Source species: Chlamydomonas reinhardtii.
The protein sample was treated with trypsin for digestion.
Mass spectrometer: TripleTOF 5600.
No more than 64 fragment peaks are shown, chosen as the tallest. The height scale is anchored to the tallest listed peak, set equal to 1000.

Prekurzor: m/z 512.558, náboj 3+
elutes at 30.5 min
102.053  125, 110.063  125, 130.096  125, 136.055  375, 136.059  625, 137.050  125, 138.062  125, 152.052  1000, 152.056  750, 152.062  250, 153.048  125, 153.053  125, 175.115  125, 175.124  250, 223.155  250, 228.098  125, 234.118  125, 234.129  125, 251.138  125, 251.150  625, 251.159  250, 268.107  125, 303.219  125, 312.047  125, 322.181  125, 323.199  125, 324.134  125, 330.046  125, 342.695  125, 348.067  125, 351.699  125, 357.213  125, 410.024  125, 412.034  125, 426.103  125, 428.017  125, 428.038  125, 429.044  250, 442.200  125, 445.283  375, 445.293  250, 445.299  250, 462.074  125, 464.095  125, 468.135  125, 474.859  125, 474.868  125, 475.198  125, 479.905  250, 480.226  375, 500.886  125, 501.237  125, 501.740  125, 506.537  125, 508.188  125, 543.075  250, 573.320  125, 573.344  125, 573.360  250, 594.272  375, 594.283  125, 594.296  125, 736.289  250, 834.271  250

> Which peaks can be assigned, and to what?
y2 +KR at 303.219, y4 +AA at 445.293, y5 +Q at 573.344, y6^2 +E at 351.699, y12^3 at 474.859, b2 +LH at 251.150, b3 +A at 322.181, b7 at 834.271, y6-H2O^2 at 342.695, y9-H3PO4^2 at 501.237, y11-H3PO4^2 at 594.272, b7-H3PO4 at 736.289, a2 at 223.155, internal HAD at 324.134, y12^3 iso1 at 475.198, y9-H3PO4^2 iso1 at 501.740

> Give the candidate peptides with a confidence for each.
#1 LHADS[+79.9663]DDEQAAKR, probability 99%